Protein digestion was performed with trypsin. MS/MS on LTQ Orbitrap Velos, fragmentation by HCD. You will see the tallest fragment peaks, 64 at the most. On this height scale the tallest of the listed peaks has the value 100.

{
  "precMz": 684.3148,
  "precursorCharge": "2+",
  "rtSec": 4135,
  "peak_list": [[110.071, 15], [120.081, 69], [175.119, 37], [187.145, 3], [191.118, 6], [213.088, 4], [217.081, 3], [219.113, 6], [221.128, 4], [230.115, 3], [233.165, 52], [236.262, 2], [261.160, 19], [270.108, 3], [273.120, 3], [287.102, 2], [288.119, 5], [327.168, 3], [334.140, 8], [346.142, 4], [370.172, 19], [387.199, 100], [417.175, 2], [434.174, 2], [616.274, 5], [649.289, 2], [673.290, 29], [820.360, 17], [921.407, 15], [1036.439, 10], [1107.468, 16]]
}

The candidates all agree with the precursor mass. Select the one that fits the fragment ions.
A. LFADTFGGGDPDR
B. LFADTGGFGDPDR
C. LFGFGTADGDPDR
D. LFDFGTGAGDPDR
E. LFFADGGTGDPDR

A, i.e. LFADTFGGGDPDR. How many b and y ions does each candidate match? 9 for A, 7 for B, 4 for C, 4 for D and 4 for E.

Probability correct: 99%
Interpreted peaks: 175.119 = y(1) | 387.199 = y(3) | 616.274 = y(6) | 673.290 = y(7) | 820.360 = y(8) | 921.407 = y(9) | 1036.439 = y(10) | 1107.468 = y(11) | 261.160 = b(2) | 273.120 = y(2)-NH3 | 370.172 = y(3)-NH3 | 233.165 = a(2) | 191.118 = int. FA-CO | 213.088 = int. DP | 217.081 = int. DT | 219.113 = int. FA | 270.108 = int. GDP | 288.119 = int. ADT | 334.140 = int. FAD | 120.081 = imm. F